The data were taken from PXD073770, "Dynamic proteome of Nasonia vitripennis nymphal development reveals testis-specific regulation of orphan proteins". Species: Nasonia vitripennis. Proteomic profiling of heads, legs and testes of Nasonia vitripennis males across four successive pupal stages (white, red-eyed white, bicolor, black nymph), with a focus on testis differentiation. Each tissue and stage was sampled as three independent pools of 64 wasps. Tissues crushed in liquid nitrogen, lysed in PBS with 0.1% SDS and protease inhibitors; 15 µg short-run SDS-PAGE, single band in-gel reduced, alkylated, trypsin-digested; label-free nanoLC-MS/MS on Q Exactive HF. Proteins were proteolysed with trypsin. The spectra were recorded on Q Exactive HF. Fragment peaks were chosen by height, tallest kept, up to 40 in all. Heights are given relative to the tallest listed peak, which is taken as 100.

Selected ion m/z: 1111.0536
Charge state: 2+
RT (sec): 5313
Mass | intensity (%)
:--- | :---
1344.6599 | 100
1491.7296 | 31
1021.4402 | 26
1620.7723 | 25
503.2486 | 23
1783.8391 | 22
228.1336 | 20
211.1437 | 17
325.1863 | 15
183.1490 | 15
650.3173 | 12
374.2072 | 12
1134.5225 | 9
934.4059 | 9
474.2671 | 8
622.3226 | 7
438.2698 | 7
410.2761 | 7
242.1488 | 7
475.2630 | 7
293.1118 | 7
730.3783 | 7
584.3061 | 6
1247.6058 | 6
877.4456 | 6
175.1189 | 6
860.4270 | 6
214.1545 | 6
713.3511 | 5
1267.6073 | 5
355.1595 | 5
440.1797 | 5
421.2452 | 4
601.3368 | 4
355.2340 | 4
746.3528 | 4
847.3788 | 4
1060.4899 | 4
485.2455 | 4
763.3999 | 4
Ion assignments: y1+ (175.1189), y3+ (485.2455), y6+ (847.3788), y7+ (934.4059), y8+ (1021.4402), y9+ (1134.5225), y10+ (1247.6058), y11+ (1344.6599), y12+ (1491.7296), y13+ (1620.7723), y14+ (1783.8391), b2+ (228.1336), b3+ (325.1863), b4+ (438.2698), b5+ (601.3368), b6+ (730.3783), b7+ (877.4456), b4-NH3+ (421.2452), b5-NH3+ (584.3061), b6-NH3+ (713.3511), b7-NH3+ (860.4270), a4+ (410.2761), internal-PL-CO (183.1490), internal-PL (211.1437), internal-YE (293.1118), internal-PLY (374.2072), internal-YEF (440.1797), internal-PLYE (503.2486), internal-PLYEF (650.3173)
Sequence: LNPLYEFPLLSSTC[+57.0215]TYFR
Probability: 0.98
Formula: C104H153N23O29S | Explained intensity: 88% | Bonds covered: 13 of 17 | Precursor neutral mass: 2220.093 Da | Order not fixed by the main ion series: L1-N2, T13-T15, Y16-F17